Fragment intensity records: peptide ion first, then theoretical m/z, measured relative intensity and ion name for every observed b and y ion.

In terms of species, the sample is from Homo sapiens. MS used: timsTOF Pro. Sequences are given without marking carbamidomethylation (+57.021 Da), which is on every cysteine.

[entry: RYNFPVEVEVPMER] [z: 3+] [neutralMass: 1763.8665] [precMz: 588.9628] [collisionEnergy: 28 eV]
mass,rel_int,label
434.215,47,b3
494.742,73,y8(2+)
503.261,16,b8(2+)
532.255,100,y4
581.283,76,b4
592.803,45,y10(2+)
631.323,55,y5
760.366,76,y6
777.404,47,b6
859.434,42,y7
906.447,42,b7
988.477,34,y8
1005.515,36,b8
1134.558,44,b9

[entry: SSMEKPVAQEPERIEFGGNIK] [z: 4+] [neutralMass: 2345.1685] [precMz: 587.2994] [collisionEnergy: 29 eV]
mass,rel_int,label
431.261,36,y4
435.154,44,b4
479.737,92,b9(2+)
488.283,86,y5
517.293,73,y9(2+)
630.341,77,y11(2+)
635.351,83,y6
694.862,84,y12(2+)
758.891,74,y13(2+)
794.410,61,y14(2+)
830.408,42,b8
877.478,85,y8
892.471,82,y16(2+)
958.466,38,b9
1259.674,100,y11

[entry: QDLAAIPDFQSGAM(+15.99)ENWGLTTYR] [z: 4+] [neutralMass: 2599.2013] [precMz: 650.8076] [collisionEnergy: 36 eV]
mass,rel_int,label
244.093,36,b2
355.695,45,y6(2+)
357.177,100,b3
439.230,26,y3
499.251,43,b5
540.278,29,y4
570.278,19,y9(2+)
612.335,52,b6
653.362,19,y5
679.314,36,y11(2+)
710.383,37,y6
751.341,46,y13(2+)
824.415,22,b8
896.462,16,y7
971.483,25,b9
1010.505,12,y8
1099.542,24,b10
1236.579,22,y22(2+)

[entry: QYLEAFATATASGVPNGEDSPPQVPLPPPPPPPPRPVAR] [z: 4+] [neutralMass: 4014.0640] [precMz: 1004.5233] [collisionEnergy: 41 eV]
mass,rel_int,label
292.129,71,b2
590.851,13,y11(2+)
687.904,100,y13(2+)
792.484,34,y7
792.972,73,y15(2+)
823.398,6,b7
842.506,37,y16(2+)
889.537,7,y8
955.062,73,y18(2+)
995.483,51,b9
1083.642,48,y10
1096.531,37,b10
1167.568,35,b11
1197.650,52,y23(2+)
1303.198,49,y25(2+)
1410.690,6,b14
1424.759,28,y28(2+)

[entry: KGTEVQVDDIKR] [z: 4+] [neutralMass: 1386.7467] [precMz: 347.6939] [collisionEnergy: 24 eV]
mass,rel_int,label
287.171,10,b3
303.214,47,y2
373.214,64,y6(2+)
416.214,43,b4
416.298,100,y3
429.222,56,b8(2+)
531.325,40,y4
630.333,29,y11(2+)
646.352,45,y5
742.409,21,b7
745.420,19,y6
857.436,24,b8

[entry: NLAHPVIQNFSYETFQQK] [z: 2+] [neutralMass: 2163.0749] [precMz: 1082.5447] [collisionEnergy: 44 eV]
mass,rel_int,label
275.171,4,y2
299.171,49,b3
403.230,38,y3
436.230,100,b4
533.283,16,b5
550.298,49,y4
632.352,54,b6
651.346,47,y5
745.436,37,b7
780.389,33,y6
873.494,52,b8
943.452,25,y7
987.537,31,b9
1030.484,9,y8
1134.605,33,b10
1177.552,24,y9
1221.637,20,b11
1419.654,32,y11

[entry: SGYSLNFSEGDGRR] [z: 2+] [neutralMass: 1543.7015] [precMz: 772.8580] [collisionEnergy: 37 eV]
mass,rel_int,label
308.124,93,b3
388.242,52,y3
395.156,94,b4
508.240,100,b5
560.290,81,y5
622.283,22,b6
689.333,64,y6
776.365,75,y7
923.433,50,y8

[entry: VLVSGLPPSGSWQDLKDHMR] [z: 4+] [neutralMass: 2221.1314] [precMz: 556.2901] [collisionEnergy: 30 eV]
mass,rel_int,label
213.160,79,b2
306.159,43,y2
443.218,32,y3
456.282,26,b5
457.729,80,y7(2+)
558.245,100,y4
569.366,43,b6
614.798,50,y9(2+)
658.314,55,y10(2+)
686.340,32,y5
686.825,57,y11(2+)
730.341,51,y12(2+)
778.867,57,y13(2+)
799.424,44,y6
827.394,57,y14(2+)
912.447,17,y16(2+)
914.451,50,y7
1459.675,30,y12

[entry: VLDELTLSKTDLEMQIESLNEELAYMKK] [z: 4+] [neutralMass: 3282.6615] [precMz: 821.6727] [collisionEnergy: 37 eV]
mass,rel_int,label
275.208,90,y2
328.187,70,b3
406.248,53,y3
457.229,57,b4
569.312,75,y4
608.327,72,b11(2+)
619.826,58,y10(2+)
640.349,49,y5
727.863,100,y12(2+)
729.390,63,b13(2+)
753.433,65,y6
784.405,81,y13(2+)
784.445,33,b7
848.435,62,y14(2+)
858.940,33,b15(2+)
882.475,89,y7
913.955,63,y15(2+)
978.476,39,y16(2+)
1011.518,39,y8
1125.561,40,y9
1143.056,48,y19(2+)
1238.645,25,y10
1325.677,29,y11
1454.720,17,y12

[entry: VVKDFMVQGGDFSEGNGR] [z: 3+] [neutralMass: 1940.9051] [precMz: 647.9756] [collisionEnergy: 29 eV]
mass,rel_int,label
327.239,58,b3
346.183,50,y3
360.691,17,b6(2+)
403.205,62,y4
442.266,45,b4
474.255,65,b8(2+)
498.212,53,y10(2+)
502.765,55,b9(2+)
532.247,62,y5
562.242,59,y11(2+)
588.790,88,b11(2+)
589.334,32,b5
611.776,36,y12(2+)
619.279,100,y6
705.840,44,b13(2+)
720.375,57,b6
766.348,39,y7
819.443,34,b7
855.893,34,b16(2+)
872.391,52,y16(2+)
881.375,27,y8
921.926,45,y17(2+)
938.396,51,y9
947.502,26,b8
995.418,48,y10
1123.476,31,y11
1176.572,20,b11

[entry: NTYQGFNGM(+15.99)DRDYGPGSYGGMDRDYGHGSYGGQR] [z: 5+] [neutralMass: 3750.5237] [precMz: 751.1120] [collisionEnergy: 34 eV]
mass,rel_int,label
417.220,18,y4
541.244,46,y10(2+)
580.284,56,y5
667.316,40,y6
676.808,60,y12(2+)
708.286,100,b12(2+)
724.337,47,y7
825.353,84,b7
861.396,64,y8
918.418,25,y9
1081.481,69,y10

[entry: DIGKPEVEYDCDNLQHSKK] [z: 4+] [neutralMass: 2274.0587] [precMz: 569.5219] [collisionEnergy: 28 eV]
mass,rel_int,label
229.118,43,b2
314.182,50,y5(2+)
362.240,37,y3
414.235,42,b4
427.746,63,y7(2+)
485.259,57,y8(2+)
499.299,38,y4
511.287,45,b5
565.275,11,y9(2+)
622.788,40,y10(2+)
627.357,62,y5
640.330,46,b6
704.320,83,y11(2+)
739.398,30,b7
740.441,18,y6
768.320,22,b13(2+)
768.841,85,y12(2+)
818.375,52,y13(2+)
854.484,46,y7
868.441,33,b8
882.896,38,y14(2+)
931.423,100,y15(2+)
969.511,23,y8
1129.542,34,y9
1244.569,11,y10
1635.743,46,y13